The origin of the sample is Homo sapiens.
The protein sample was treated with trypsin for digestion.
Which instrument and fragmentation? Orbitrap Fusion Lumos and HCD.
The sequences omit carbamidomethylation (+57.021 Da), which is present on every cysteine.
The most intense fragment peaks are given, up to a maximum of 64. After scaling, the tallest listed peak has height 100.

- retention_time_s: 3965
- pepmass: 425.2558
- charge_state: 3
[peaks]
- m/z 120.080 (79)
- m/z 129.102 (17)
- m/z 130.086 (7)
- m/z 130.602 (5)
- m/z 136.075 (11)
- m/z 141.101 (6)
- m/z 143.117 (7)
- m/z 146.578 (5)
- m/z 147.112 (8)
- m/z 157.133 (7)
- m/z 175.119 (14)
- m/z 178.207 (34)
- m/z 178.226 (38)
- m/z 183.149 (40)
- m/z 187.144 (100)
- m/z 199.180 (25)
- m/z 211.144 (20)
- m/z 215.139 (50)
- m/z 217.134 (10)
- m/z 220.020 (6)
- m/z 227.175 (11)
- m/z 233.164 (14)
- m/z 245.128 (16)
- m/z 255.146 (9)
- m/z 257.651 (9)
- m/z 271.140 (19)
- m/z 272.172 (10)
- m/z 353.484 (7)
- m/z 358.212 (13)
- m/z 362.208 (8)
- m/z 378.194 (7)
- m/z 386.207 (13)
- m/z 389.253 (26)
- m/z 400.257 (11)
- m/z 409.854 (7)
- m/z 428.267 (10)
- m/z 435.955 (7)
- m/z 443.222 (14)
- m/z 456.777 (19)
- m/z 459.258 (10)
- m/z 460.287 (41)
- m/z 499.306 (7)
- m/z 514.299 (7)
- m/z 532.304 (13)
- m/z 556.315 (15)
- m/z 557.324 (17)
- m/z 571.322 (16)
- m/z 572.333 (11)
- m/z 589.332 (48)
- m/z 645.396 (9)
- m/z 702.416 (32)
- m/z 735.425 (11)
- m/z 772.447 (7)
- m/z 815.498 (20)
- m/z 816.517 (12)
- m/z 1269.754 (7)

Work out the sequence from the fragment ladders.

A precursor at m/z 425.2558 with charge 3+ means a neutral mass of 1272.746 Da.

y-ion ladder, read starting at the C-terminus, from H2O plus a proton (19.018):
y1 147.112: +128.094 = K
y(n) 389.253: +242.141 = a gap consistent with E + L/I, or K + N
y(n) 460.287: +71.034 = A
y(n) 589.332: +129.045 = E
y(n) 702.416: +113.084 = L/I
y(n) 815.498: +113.082 = L/I
Delta (MH+ - last y): 458.25 = a stretch that the mass alone does not identify

Reading the b ions from the N-terminus, with a proton (1.007) as the start:
b2 215.139: +214.132 = a gap consistent with L/I + T
b3 362.208: +147.069 = F
b4 459.258: +97.050 = P
b5 572.333: +113.075 = L/I

What the steps support is [214.132 Da]FPLLEA[242.141 Da]K; they leave the rest open. Mass does not tell L from I, so L stands for either.

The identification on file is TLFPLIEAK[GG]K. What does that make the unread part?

Gap 214.132 -> TL (214.132)
Gap 242.141 -> K[GG] (242.138)
Peptide mass: 1272.744 Da (calculated).

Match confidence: 0.99
Assignments: 120.080 immonium F | 129.102 y1-H2O | 130.086 y1-NH3 | 147.112 y1 | 183.149 int(PL-CO) | 187.144 a2 | 199.180 int(LI-CO) | 211.144 int(PL) | 215.139 b2 | 217.134 int(FP-CO) | 227.175 int(LI) | 245.128 int(FP) | 358.212 int(LFP) | 362.208 b3 | 389.253 y2 | 443.222 int(EAK[GG]) | 456.777 y7++ | 459.258 b4 | 460.287 y3 | 571.322 y4-H2O | 572.333 b5 | 589.332 y4 | 702.416 y5 | 815.498 y6